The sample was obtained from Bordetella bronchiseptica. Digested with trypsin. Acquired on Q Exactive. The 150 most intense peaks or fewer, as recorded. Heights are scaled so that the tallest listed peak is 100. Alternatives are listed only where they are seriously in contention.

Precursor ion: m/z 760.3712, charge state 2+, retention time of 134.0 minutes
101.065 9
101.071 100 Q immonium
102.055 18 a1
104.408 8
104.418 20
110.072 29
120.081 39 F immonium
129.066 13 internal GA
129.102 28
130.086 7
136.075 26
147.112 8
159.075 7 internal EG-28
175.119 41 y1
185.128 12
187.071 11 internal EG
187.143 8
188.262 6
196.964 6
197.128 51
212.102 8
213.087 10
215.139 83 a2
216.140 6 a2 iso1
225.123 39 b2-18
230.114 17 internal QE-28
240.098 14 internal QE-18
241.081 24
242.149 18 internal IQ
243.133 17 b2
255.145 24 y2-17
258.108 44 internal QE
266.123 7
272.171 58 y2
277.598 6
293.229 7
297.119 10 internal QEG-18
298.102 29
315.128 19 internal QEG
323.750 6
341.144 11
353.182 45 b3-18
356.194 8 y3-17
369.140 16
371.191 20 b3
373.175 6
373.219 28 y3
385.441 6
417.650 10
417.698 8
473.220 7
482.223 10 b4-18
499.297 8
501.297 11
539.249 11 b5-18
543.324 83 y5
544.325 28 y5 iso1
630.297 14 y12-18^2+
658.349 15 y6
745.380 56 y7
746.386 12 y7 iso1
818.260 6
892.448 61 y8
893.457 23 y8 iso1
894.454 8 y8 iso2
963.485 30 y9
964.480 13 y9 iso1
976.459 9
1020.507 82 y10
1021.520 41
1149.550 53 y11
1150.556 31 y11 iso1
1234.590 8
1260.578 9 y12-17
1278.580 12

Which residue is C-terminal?
Residue: arginine (R).

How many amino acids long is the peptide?
Length: 14 residues.

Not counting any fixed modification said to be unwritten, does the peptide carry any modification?
No modification to report.

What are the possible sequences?
  EIQEGAFSDGITPR, probability 99%

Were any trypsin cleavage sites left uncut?
No.

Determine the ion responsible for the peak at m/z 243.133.
m/z 243.133 is labelled b2, which refers to the first 2 residues (EI), charge 1+.

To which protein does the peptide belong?
Raf-like protein (L490_4168, A0ABR4RHJ3), residues 97 to 110.

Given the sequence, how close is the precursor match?
The error is -2.4 ppm relative to the theoretical m/z of 760.3730.